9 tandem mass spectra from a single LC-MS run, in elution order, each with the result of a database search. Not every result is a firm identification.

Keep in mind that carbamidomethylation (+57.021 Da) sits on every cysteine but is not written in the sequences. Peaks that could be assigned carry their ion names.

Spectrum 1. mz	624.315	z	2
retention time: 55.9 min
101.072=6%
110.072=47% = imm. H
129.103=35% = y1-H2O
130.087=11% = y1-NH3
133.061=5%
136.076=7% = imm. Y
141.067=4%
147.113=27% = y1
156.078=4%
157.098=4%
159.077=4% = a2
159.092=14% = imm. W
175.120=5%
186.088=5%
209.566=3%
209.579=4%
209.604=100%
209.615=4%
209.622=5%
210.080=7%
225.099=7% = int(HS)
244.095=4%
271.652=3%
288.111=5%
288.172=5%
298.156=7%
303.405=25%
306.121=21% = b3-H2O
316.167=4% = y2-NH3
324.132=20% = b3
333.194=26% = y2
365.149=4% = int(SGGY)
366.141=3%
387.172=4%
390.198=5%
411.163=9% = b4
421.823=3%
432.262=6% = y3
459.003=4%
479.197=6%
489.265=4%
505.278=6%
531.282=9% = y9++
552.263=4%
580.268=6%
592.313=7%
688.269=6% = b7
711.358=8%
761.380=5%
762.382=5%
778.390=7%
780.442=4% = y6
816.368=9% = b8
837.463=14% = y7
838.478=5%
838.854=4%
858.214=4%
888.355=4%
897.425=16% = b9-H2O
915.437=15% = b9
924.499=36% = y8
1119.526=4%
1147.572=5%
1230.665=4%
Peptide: GEHSGGYKVWK (prob. 99%)
Monoisotopic mass: 1246.6095 Da
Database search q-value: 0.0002
Observed mass: 1246.615 Da
Specificity: one end was not made by the enzyme

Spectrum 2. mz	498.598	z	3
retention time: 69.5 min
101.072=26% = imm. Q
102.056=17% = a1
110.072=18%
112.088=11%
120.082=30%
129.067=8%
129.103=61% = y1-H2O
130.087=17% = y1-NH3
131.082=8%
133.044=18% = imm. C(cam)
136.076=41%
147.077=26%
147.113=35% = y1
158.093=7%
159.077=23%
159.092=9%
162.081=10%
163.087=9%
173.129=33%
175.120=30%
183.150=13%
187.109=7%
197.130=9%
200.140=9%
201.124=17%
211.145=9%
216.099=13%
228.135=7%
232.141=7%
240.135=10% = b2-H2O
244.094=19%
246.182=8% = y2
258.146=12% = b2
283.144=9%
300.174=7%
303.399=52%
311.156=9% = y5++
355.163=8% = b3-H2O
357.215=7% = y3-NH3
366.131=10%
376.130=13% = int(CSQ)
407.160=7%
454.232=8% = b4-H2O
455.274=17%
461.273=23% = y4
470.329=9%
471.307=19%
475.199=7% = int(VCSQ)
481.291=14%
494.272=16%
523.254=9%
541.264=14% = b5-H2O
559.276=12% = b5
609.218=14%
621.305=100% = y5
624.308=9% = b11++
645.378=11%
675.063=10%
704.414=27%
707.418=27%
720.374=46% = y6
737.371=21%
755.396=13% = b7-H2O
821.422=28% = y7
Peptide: EKDVSITVCSQVK via the M+1 peak (prob. 99%)
Monoisotopic mass: 1491.7603 Da
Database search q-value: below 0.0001
Observed mass: 1492.772 Da (M+1 peak)

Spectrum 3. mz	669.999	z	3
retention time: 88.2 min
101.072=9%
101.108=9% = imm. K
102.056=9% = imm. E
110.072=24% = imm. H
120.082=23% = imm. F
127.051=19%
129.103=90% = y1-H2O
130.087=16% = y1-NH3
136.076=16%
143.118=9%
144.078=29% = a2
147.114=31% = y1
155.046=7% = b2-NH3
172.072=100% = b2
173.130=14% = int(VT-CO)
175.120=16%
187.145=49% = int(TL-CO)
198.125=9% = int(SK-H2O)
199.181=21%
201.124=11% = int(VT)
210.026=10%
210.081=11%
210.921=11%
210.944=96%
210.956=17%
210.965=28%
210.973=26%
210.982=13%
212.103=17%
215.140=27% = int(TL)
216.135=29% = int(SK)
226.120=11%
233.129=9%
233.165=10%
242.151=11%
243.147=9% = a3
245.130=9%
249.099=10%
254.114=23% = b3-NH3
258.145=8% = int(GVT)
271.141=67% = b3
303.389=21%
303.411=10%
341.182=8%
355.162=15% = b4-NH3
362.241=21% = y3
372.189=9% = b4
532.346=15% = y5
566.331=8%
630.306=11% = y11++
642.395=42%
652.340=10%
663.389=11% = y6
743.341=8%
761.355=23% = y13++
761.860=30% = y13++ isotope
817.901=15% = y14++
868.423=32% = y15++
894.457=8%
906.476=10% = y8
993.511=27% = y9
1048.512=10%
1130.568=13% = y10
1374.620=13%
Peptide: NGVTLFDEHSNEMGISKK via the M+2 peak (prob. 99%)
Monoisotopic mass: 2004.9575 Da
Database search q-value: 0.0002
Observed mass: 2006.975 Da (M+2 peak)

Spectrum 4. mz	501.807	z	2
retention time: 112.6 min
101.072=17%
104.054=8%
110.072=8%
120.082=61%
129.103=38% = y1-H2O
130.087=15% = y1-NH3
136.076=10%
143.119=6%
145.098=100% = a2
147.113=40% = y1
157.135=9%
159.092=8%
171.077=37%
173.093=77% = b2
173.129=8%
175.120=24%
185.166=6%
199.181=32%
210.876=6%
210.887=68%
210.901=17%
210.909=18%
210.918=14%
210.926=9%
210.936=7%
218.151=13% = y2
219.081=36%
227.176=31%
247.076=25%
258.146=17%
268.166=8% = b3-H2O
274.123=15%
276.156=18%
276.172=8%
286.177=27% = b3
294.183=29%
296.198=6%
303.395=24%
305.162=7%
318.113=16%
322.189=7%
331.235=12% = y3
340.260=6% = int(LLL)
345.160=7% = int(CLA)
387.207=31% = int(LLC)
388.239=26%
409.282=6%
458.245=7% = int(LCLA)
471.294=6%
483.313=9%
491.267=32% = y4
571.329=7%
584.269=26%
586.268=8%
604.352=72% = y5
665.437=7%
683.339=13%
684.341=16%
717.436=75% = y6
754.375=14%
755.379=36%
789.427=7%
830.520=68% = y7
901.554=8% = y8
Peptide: TALLLCLAK (prob. 99%)
Monoisotopic mass: 1001.5943 Da
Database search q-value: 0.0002
Observed mass: 1001.599 Da
Specificity: one end was not made by the enzyme

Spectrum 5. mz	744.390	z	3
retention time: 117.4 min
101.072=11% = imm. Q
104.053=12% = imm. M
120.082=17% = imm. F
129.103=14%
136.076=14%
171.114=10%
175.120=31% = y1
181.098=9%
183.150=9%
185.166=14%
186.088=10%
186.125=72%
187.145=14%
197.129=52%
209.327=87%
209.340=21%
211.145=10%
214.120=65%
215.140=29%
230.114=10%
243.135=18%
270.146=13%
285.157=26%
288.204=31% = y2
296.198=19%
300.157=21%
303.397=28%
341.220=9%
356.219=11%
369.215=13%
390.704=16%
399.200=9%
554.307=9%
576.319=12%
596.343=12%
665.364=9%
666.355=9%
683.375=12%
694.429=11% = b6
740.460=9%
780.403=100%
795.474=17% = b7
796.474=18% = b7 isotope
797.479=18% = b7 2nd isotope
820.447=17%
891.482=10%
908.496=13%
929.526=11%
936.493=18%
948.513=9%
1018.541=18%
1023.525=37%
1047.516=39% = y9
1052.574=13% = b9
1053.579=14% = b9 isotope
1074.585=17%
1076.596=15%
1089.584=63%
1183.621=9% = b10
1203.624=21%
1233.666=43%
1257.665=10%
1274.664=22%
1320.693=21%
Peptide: IIRDPVTQEMPDDFAVDIR via the M+1 peak (prob. 70%)
Observed mass: 2230.148 Da (M+1 peak)

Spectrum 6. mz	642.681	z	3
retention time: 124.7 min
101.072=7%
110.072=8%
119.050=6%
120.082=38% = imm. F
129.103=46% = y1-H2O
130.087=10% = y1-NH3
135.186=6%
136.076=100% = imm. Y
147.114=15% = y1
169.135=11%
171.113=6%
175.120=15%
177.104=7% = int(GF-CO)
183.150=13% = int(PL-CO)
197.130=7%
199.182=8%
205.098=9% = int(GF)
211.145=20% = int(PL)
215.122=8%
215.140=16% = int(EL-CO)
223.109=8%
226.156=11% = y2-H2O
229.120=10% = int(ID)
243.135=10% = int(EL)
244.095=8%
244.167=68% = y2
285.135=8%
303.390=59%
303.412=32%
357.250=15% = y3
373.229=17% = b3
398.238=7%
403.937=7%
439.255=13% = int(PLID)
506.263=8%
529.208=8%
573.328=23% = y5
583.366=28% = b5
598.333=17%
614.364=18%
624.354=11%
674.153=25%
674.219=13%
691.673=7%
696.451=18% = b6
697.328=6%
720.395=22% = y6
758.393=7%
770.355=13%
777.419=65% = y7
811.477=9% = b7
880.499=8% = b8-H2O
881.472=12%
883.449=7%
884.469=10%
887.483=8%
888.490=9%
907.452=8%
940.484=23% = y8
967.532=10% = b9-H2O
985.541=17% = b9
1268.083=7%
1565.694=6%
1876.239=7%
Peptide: KLMPLIDSSYGFSELPK via the M+1 peak (prob. 99%)
Monoisotopic mass: 1924.0016 Da
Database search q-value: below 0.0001
Observed mass: 1925.021 Da (M+1 peak)

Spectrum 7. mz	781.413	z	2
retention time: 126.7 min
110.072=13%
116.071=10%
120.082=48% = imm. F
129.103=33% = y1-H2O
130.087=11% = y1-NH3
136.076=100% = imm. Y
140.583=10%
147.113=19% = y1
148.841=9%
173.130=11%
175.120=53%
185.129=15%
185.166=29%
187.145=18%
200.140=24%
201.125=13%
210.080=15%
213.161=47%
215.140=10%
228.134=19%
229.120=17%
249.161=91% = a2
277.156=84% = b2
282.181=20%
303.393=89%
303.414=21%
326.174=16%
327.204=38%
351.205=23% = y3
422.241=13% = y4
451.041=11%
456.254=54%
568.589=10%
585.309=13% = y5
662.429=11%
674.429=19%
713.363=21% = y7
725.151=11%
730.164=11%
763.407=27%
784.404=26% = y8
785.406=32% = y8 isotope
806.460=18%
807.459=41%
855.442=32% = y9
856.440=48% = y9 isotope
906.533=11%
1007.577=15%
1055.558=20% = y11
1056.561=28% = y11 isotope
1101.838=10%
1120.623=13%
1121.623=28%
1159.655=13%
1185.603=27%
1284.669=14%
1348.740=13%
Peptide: YLVESLAAGAYAGFK via the M+2 peak (prob. 99%)
Monoisotopic mass: 1558.8031 Da
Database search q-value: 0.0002
Observed mass: 1560.811 Da (M+2 peak)

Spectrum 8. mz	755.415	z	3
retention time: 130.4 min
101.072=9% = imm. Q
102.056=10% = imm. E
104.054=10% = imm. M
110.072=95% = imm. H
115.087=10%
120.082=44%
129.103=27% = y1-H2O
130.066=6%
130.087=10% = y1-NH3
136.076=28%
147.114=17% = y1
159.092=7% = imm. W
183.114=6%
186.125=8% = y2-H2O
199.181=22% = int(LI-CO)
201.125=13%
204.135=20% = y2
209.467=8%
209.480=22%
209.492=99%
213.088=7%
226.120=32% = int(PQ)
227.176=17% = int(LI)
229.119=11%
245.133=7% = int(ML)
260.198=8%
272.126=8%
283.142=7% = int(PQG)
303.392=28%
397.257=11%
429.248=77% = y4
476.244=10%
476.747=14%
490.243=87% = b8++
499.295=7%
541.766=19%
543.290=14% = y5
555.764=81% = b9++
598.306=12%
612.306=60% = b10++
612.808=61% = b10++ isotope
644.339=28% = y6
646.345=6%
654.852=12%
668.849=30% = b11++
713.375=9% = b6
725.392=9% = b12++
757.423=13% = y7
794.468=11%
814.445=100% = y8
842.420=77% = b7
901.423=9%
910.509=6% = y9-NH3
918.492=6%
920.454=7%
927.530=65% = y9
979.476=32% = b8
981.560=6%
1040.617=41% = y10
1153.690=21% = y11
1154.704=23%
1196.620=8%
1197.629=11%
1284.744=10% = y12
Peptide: REGWLAEHMLILGITNPQGK via the M+1 peak (prob. 99%)
Monoisotopic mass: 2262.1943 Da
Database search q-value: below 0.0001
Observed mass: 2263.223 Da (M+1 peak)

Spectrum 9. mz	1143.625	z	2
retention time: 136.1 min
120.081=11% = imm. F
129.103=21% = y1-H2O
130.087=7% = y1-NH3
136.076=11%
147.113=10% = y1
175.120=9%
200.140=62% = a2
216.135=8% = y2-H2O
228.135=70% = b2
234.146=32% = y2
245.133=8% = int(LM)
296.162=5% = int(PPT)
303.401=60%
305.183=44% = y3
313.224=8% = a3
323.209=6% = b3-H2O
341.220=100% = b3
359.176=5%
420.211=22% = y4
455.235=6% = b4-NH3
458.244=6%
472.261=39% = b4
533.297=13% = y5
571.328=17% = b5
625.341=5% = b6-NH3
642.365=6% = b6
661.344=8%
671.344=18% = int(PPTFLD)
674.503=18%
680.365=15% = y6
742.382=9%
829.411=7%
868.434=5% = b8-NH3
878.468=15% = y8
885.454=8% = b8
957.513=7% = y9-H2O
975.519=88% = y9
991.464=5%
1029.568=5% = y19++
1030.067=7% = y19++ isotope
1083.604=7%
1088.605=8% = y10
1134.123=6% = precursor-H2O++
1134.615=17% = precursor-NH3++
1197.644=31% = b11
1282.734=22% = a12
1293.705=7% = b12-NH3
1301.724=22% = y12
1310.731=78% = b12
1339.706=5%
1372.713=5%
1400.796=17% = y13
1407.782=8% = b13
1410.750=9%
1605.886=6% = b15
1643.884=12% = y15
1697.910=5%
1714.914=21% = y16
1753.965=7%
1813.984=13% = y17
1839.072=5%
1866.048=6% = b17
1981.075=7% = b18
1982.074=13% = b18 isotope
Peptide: NILMVANEVGRLPPTFLDASK via the M+1 peak (prob. 99%)
Monoisotopic mass: 2284.2249 Da
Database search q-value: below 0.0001
Observed mass: 2285.235 Da (M+1 peak)

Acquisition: Sample from Drosophila melanogaster. For digestion, trypsin was used. The method of fragmentation was HCD.